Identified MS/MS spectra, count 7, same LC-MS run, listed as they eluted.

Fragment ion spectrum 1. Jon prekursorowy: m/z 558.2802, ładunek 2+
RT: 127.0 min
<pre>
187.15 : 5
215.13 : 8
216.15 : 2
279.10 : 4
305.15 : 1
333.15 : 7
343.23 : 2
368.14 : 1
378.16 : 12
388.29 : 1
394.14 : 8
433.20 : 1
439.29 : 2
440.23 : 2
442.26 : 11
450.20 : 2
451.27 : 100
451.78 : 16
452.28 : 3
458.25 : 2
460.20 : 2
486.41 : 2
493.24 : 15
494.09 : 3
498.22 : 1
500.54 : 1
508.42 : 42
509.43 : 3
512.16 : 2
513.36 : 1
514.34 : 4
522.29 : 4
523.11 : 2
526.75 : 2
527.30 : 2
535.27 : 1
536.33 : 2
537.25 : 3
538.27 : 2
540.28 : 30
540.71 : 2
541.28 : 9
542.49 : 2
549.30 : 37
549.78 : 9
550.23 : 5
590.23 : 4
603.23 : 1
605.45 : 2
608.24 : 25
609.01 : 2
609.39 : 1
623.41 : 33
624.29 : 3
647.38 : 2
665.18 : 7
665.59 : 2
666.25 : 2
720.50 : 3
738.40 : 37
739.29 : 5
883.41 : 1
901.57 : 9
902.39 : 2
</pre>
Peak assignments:
- 508.42: y2 +GK(tmtpro)
- 623.41: y3 +D
- 738.40: y4 +D
- 901.57: y5 +Y
- 215.13: b2 +DV
- 378.16: b3 +Y
- 493.24: b4 +D
- 608.24: b5 +D
- 665.18: b6 +G
- 720.50: y4-H2O
- 442.26: y5-H2O(2+)
- 590.23: b5-H2O
- 187.15: a2
- 451.27: y1 or y5(2+)
- 549.30: p-H2O(2+)
- 494.09: b4 13C
- 509.43: y2 13C
- 624.29: y3 13C
- 739.29: y4 13C
- 902.39: y5 13C
Best hit: DVYDDGK(tmtpro) (confidence 99%)
Calculated mass: 1114.5467 Da

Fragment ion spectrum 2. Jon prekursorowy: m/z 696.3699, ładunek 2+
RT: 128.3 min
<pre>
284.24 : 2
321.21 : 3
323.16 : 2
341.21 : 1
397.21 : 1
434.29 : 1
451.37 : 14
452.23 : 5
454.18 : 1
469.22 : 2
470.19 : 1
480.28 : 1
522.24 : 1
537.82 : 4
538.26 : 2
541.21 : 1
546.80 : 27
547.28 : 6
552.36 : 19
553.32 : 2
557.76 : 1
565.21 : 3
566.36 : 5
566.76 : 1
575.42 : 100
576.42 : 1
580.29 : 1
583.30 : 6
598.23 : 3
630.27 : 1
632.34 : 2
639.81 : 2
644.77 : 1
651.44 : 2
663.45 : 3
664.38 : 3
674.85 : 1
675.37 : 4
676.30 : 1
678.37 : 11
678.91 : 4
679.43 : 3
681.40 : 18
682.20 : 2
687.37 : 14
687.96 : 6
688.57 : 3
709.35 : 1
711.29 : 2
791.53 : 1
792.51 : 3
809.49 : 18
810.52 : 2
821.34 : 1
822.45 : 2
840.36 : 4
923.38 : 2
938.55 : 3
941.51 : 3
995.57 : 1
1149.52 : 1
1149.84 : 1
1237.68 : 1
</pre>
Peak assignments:
- 451.37: y1 +K(tmtpro)
- 552.36: y2 +T
- 681.40: y3 +E
- 809.49: y4 +Q
- 938.55: y5 +E
- 546.80: y7(2+) +PG
- 575.42: y8(2+) +G
- 583.30: b6
- 711.29: b7 +Q
- 840.36: b8 +E
- 941.51: b9 +T
- 663.45: y3-H2O
- 792.51: y4-NH3
- 537.82: y7-H2O(2+)
- 565.21: b6-H2O
- 687.37: p-H2O(2+)
- 452.23: y1 13C
- 553.32: y2 13C
- 810.52: y4 13C
Best hit: LEGPGEQETK(tmtpro) (confidence 99%)
Calculated mass: 1390.7265 Da; From protein: Equilibrative nucleoside transporter 1 (SLC29A1, Q99808)

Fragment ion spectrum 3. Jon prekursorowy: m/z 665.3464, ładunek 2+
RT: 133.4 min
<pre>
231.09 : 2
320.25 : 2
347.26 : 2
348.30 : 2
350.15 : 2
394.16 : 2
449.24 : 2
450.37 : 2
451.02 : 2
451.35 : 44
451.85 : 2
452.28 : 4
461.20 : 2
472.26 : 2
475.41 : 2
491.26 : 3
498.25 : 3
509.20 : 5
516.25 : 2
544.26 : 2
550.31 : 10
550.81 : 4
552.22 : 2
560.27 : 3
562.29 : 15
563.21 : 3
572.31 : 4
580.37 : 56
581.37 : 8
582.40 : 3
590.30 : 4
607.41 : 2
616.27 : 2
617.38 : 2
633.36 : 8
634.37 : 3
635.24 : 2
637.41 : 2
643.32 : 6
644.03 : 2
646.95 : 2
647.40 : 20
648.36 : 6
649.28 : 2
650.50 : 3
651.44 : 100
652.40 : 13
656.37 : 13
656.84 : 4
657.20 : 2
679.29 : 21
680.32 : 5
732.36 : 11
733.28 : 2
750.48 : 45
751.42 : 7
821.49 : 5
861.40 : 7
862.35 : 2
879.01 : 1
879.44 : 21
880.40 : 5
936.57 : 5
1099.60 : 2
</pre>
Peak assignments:
- 451.35: y1 +K(tmtpro)
- 580.37: y2 +E
- 651.44: y3 +A
- 750.48: y4 +V
- 821.49: y5 +A
- 936.57: y6 +D
- 550.31: y7(2+) +Y
- 231.09: b2 +TE
- 394.16: b3 +Y
- 509.20: b4 +D
- 679.29: b6 +AV
- 879.44: b8 +AE
- 633.36: y3-H2O
- 491.26: b4-H2O
- 732.36: b7-H2O
- 861.40: b8-H2O
- 562.29: b5-H2O or y2-H2O
- 656.37: p-H2O(2+)
- 581.37: y2 13C
- 652.40: y3 13C
- 680.32: b6 13C
- 733.28: b7-H2O 13C
- 751.42: y4 13C
- 862.35: b8-H2O 13C
- 880.40: b8 13C
Best hit: TEYDAVAEK(tmtpro) (confidence 99%)
Calculated mass: 1328.6785 Da; From protein: Structural maintenance of chromosomes protein 4 (SMC4, Q9NTJ3)

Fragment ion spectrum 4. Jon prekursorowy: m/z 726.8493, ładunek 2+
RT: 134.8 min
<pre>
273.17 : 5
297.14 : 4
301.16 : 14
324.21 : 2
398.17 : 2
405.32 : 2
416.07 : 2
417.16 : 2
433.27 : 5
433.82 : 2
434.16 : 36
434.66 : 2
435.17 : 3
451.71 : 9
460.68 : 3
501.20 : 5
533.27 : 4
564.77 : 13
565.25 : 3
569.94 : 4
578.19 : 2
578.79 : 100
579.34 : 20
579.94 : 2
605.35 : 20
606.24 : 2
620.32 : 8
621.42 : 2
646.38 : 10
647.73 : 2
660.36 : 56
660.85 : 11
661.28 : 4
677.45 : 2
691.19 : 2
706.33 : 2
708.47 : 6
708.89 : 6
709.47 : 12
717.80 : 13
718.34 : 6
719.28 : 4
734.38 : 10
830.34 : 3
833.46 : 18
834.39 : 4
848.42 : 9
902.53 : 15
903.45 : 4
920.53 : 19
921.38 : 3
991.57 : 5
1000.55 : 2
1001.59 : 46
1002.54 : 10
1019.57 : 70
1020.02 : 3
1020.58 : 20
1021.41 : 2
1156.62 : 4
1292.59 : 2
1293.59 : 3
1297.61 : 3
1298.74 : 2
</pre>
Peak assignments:
- 297.14: y2 +YD
- 434.16: y3 +H
- 533.27: y4 +V
- 620.32: y5 +S
- 848.42: y7 +EV
- 433.27: b1 +(tmtpro)-Q
- 605.35: b3 +GD
- 734.38: b4 +E
- 833.46: b5 +V
- 920.53: b6 +S
- 1019.57: b7 +V
- 1156.62: b8 +H
- 578.79: b8(2+)
- 660.36: b9(2+) +Y
- 417.16: y3-NH3
- 830.34: y7-H2O
- 902.53: b6-H2O
- 1001.59: b7-H2O
- 405.32: a1
- 991.57: a7
- 717.80: p-H2O(2+)
- 606.24: b3 13C
- 621.42: y5 13C
- 834.39: b5 13C
- 921.38: b6 13C
Best hit: (tmtpro)-QGDEVSVHYD (confidence 99%)
Calculated mass: 1451.6853 Da; From protein: Methylcrotonoyl-CoA carboxylase subunit alpha, mitochondrial (MCCC1, Q96RQ3)

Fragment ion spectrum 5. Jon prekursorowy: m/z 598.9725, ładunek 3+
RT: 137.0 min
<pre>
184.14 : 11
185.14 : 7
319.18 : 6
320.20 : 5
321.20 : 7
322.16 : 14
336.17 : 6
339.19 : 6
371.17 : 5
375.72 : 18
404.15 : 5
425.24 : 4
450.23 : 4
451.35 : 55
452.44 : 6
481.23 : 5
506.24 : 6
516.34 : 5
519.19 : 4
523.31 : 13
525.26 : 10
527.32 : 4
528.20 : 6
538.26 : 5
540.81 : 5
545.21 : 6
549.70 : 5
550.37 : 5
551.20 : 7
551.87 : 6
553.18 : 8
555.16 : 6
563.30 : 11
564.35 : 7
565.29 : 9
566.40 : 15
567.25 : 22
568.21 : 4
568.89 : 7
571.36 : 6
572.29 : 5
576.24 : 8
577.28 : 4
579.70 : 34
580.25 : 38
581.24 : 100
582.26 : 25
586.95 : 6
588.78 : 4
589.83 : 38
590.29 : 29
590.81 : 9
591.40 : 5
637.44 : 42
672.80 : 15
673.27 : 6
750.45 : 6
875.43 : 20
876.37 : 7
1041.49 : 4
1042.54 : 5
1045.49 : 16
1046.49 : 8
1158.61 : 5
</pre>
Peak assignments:
- 451.35: y1 +K(tmtpro)
- 637.44: y3 +GE
- 750.45: y4 +L
- 375.72: y4(2+)
- 545.21: b6
- 875.43: b10
- 1045.49: b12 +AV
- 523.31: b12(2+)
- 1158.61: b13 +L
- 579.70: b13(2+)
- 672.80: b15(2+) +GE
- 563.30: y2-NH3
- 527.32: b6-H2O
- 452.44: y1 13C
- 876.37: b10 13C
- 1046.49: b12 13C
Best hit: ETGGAEGTGDAVLGEK(tmtpro) (confidence 90%)
Calculated mass: 1793.8968 Da; From protein: A-kinase anchor protein 1, mitochondrial (AKAP1, Q92667)

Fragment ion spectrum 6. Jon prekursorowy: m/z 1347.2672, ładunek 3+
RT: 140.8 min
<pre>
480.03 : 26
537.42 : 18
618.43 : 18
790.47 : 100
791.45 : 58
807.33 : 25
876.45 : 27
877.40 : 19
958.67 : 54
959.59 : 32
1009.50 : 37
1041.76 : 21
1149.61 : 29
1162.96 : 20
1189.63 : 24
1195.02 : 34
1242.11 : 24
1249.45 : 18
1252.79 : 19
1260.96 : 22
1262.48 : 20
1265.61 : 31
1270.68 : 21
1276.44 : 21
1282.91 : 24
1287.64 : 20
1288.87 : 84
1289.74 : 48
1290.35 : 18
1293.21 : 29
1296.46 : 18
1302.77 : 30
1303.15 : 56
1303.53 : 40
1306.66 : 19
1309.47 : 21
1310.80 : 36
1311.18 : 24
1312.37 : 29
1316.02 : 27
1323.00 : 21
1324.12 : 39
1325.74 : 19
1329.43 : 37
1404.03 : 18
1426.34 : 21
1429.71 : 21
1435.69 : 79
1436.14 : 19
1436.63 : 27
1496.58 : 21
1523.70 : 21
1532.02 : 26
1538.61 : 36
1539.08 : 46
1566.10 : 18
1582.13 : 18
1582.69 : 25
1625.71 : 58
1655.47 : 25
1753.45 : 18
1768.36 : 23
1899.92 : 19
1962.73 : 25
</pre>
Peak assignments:
- 790.47: y6
- 958.67: y8 +PA
- 480.03: y8(2+)
- 1287.64: y11 +EEA
- 1302.77: y23(2+)
- 1539.08: y27(2+)
- 1582.13: y28(2+) +S
- 876.45: b5
- 1435.69: b10
- 1262.48: b19(2+)
- 618.43: y4-H2O
- 1310.80: b20-H2O(2+)
- 1496.58: b24-H2O(2+)
- 1532.02: b25-H2O(2+)
- 1189.63: b8 or y21(2+)
- 1270.68: b9-H2O or y11-NH3
- 791.45: y6 13C
- 877.40: b5 13C
- 959.59: y8 13C
Best hit: (tmtpro)-EAELESPEVM(ox)PEEEDEDDEDGGEEAPAPGGAGK(tmtpro) picked at isotope +1 (confidence 90%)
Calculated mass: 4037.7829 Da; From protein: SURP and G-patch domain-containing protein 2 (SUGP2, Q8IX01)

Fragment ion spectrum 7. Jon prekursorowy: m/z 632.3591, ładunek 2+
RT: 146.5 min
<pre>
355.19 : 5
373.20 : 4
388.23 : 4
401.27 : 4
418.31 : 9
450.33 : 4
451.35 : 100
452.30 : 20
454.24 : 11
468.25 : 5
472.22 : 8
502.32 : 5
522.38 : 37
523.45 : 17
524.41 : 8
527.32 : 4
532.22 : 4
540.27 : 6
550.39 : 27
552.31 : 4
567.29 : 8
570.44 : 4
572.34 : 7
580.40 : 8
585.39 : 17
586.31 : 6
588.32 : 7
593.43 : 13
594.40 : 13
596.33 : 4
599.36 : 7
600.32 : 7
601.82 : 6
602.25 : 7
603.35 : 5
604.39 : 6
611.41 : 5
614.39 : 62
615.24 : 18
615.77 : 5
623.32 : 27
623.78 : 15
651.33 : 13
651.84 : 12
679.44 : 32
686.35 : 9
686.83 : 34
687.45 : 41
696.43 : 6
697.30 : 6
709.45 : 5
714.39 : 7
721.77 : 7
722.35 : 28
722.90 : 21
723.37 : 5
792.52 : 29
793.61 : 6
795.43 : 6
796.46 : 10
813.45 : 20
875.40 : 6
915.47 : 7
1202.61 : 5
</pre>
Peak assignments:
- 451.35: y1 +K(tmtpro)
- 550.39: y2 +V
- 679.44: y3 +E
- 792.52: y4 +I
- 373.20: b3 +ENE
- 472.22: b4 +V
- 585.39: b5 +I
- 714.39: b6 +E
- 813.45: b7 +V
- 355.19: b3-H2O
- 454.24: b4-H2O
- 567.29: b5-H2O
- 696.43: b6-H2O
- 795.43: b7-H2O
- 796.46: b7-NH3
- 686.35: a6
- 623.32: p-H2O(2+)
- 452.30: y1 13C
- 586.31: b5 13C
- 793.61: y4 13C
Best hit: ENEVIEVK(tmtpro) (confidence 99%)
Calculated mass: 1262.7043 Da; From protein: Zinc fingers and homeoboxes protein 2 (ZHX2, Q9Y6X8)

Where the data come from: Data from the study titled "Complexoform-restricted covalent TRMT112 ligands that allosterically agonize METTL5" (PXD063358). Origin (species): Homo sapiens. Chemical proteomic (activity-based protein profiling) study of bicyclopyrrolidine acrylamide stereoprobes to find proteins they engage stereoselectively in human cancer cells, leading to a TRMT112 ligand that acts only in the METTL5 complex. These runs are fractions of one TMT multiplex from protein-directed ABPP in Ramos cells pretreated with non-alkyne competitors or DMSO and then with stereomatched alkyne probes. Sample details: strain: Ramos; material: cells; extract: streptavidin enrichment of probe-labelled proteins (protein-directed ABPP); method: TMT multiplex, MS3, Orbitrap; multiplexed conditions: DMSO or competitors FWG-1A, FWG-1B, FWG-2A, FWG-2B (50 µM, 3 h) followed by alkyne probes FWG-3A, FWG-3B, FWG-4A, FWG-4B (10 µM, 1 h); fraction: 02. Digestion: trypsin. Note that fragmentation was by CID. Fragment m/z values are accurate only to about 0.5.